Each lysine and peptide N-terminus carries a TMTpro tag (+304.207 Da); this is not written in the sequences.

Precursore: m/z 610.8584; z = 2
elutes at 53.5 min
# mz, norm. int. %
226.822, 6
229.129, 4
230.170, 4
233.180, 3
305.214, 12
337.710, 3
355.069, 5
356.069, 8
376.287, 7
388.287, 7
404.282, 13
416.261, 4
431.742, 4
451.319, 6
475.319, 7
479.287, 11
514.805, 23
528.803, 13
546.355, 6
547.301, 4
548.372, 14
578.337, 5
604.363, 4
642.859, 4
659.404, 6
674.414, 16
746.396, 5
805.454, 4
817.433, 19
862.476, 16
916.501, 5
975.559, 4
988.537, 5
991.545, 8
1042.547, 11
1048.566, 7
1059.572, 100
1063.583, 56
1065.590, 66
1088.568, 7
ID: VAAQMGLAR, probability 99%
PTMs: only the fixed ones | Calculated monoisotopic mass: 1219.7032 Da | Error: -0.8 ppm | Backbone bonds with an ion: 7 of 8 | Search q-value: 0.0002 | Species: Bdellovibrio bacteriovorus | Order not fixed by the main ion series: A8-R9
Labelled peaks: 229.129 (y2-17) | 305.214 (cleaved tag) | 376.287 (a1) | 404.282 (b1) | 416.261 (y4) | 475.319 (b2) | 546.355 (b3) | 547.301 (y5) | 674.414 (b4) | 746.396 (y7) | 805.454 (b5) | 817.433 (y8) | 862.476 (b6) | 975.559 (b7)

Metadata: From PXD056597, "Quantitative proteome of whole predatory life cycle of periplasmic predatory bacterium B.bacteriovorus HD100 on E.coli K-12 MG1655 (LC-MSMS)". Sample species: Bdellovibrio bacteriovorus HD100. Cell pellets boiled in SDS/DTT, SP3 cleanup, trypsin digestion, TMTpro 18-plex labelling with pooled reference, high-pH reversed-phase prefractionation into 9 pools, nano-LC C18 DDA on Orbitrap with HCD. Sample details: strain: HD100 and K-12 MG1655; material: cell pellet; genotype: wild type; medium: Ca/HEPES buffer. The proteins had been digested by trypsin. Data acquired on Orbitrap Fusion Lumos.